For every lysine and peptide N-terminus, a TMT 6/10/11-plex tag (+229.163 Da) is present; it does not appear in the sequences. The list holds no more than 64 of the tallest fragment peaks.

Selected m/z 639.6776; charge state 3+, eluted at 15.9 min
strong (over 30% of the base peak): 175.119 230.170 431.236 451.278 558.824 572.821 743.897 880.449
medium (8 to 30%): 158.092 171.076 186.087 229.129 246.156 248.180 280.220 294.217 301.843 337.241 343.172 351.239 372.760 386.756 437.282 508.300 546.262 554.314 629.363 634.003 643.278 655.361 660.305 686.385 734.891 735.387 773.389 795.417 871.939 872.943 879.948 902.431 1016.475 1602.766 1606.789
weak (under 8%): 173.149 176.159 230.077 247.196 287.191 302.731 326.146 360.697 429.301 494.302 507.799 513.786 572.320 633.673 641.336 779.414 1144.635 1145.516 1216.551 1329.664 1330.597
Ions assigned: 175.119: y1 +R, 246.156: y2 +A, 431.236: y4 +AN, 546.262: y5 +D, 660.305: y6 +N, 773.389: y7 +L, 902.431: y8 +E, 1016.475: y9 +N, 1145.516: y10 +E, 1216.551: y11 +A, 1330.597: y12 +N, 294.217: b1(2+) +K, 351.239: b2(2+) +N, 386.756: b3(2+) +A, 451.278: b4(2+) +E, 508.300: b5(2+) +N, 1144.635: b6 +E, 572.821: b6(2+), 629.363: b7(2+) +L, 686.385: b8(2+) +N, 743.897: b9(2+) +D, 779.414: b10(2+) +A, 158.092: y1-NH3, 229.129: y2-NH3, 343.172: y3-NH3, 643.278: y6-NH3, 734.891: b9-H2O(2+), 735.387: b9-NH3(2+), 633.673: prec-H2O(3+), 634.003: prec-NH3(3+), 186.087: int(NA), 230.077: int(ND), 230.170: tag ion
Proposed peptides:
#1 KNAENELNDANAR (confidence 0.99)
Modified residues: only the fixed ones; Chemical formula: C73[13C]8H135N23[15N]2O28; Calculated mass: 1916.0117 Da; Error: -0.4 ppm; Share of listed intensity explained: 64%; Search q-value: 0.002; Protein match: Paramyosin (A0A286QYA2); Residues: 623-635; Order not shown by the fragments: none

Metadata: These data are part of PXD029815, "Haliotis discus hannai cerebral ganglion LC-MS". The sample analysed here came from Haliotis discus hannai. Conditions of this sample: run type: fraction series; material: cerebral ganglion; time of day: 00:00 (group D) and 12:00 (group L) mixed in TMT set. Proteolysis was carried out with trypsin. Instrument = LTQ FT; fragmentation = HCD.